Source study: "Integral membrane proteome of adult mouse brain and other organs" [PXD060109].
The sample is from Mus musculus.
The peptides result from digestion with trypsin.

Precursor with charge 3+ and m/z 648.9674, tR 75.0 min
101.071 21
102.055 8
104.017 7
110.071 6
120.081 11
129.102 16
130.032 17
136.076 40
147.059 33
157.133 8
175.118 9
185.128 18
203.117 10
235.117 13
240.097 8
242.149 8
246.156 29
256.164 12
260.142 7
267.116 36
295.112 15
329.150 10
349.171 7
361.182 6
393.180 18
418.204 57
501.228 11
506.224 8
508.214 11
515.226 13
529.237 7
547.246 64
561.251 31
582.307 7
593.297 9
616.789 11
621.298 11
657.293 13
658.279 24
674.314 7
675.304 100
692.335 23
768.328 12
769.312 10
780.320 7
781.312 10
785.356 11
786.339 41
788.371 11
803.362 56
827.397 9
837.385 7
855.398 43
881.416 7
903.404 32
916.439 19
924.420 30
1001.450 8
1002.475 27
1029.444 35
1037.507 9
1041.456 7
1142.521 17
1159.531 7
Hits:
1) GSEPHLAYC[Propionamide]LQQEGDRA, probability 90%
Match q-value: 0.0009 | Taxon: Mus musculus | Neutral mass: 1943.880 Da | Order not fixed by the main ion series: G1-H5, R16-A17
Annotated peaks: 101.071 is Q immonium | 102.055 is E immonium | 110.071 is H immonium | 136.076 is Y immonium | 157.133 is internal LA-CO | 185.128 is internal LA | 235.117 is internal PH | 242.149 is internal LQ | 246.156 is y2 | 329.150 is y6-H2O^2 | 361.182 is y3 | 393.180 is y7-H2O^2 | 418.204 is y4 | 506.224 is b9-H2O^2 | 508.214 is b5 | 515.226 is b9^2 | 529.237 is y5-H2O | 547.246 is y5 | 582.307 is internal PHLAY | 621.298 is b6 | 657.293 is y6-H2O | 658.279 is y6-NH3 | 675.304 is y6 | 692.335 is b7 | 785.356 is y7-H2O | 786.339 is y7-NH3 | 803.362 is y7 | 827.397 is y14-H2O^2 | 837.385 is b8-H2O | 855.398 is b8 | 916.439 is y8 | 1001.450 is a9 | 1029.444 is b9 | 1142.521 is b10